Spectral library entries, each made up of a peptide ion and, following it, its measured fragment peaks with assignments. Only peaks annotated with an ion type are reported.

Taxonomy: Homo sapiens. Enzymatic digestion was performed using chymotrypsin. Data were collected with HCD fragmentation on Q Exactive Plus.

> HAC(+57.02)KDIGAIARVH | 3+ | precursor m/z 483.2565
1. 110.071 ... 100.0 (immonium H)
2. 156.076 ... 40.8 (y1)
3. 209.105 ... 15.1 (b2)
4. 297.625 ... 11.4 (b5-H2O++)
5. 306.631 ... 26.0 (b5++)
6. 363.173 ... 12.6 (b6++)
7. 437.572 ... 10.1 (y12+++)
8. 595.367 ... 22.4 (y5)
9. 620.327 ... 10.2 (y11++)
10. 655.851 ... 10.9 (y12++)
11. 666.406 ... 15.9 (y6)
12. 723.427 ... 42.5 (y7)
Conf.: 0.99

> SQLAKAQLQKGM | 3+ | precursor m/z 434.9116
1. 101.072 ... 16.5 (immonium Q)
2. 104.053 ... 11.6 (immonium M)
3. 150.058 ... 19.1 (y1)
4. 188.103 ... 9.2 (a2)
5. 199.071 ... 17.4 (b2-NH3)
6. 207.080 ... 21.7 (y2)
7. 216.098 ... 100.0 (b2)
8. 313.187 ... 10.5 (internal-QLA)
9. 335.174 ... 47.8 (y3)
10. 384.261 ... 10.8 (internal-LAKA)
11. 399.236 ... 12.0 (internal-AKAQ)
12. 443.746 ... 9.4 (y8-NH3++)
13. 445.223 ... 10.1 (y4-H2O)
14. 446.205 ... 15.0 (y4-NH3)
15. 452.258 ... 39.1 (y8++)
16. 463.233 ... 15.2 (y4)
17. 487.776 ... 46.8 (y9++)
18. 544.318 ... 58.2 (y10++)
19. 576.318 ... 18.8 (y5)
20. 599.835 ... 20.8 (y11-NH3++)
21. 687.352 ... 9.7 (y6-NH3)
22. 704.373 ... 11.4 (y6)
23. 775.411 ... 40.6 (y7)
24. 903.500 ... 10.1 (y8)
Conf.: 0.99

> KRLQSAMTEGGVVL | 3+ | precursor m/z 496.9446
1. 102.056 ... 7.6 (immonium E)
2. 104.053 ... 17.8 (immonium M)
3. 132.102 ... 100.0 (y1)
4. 231.170 ... 44.1 (y2)
5. 523.276 ... 6.5 (b9++)
6. 542.784 ... 6.9 (b10-H2O++)
7. 551.788 ... 14.3 (b10++)
8. 571.293 ... 22.2 (b11-H2O++)
9. 580.296 ... 68.1 (b11++)
10. 620.825 ... 12.5 (b12-H2O++)
11. 629.833 ... 46.0 (b12++)
12. 684.411 ... 7.2 (b6)
13. 815.452 ... 9.7 (b7)
14. 1159.586 ... 39.0 (b11)
15. 1258.662 ... 11.1 (b12)
Conf.: 0.99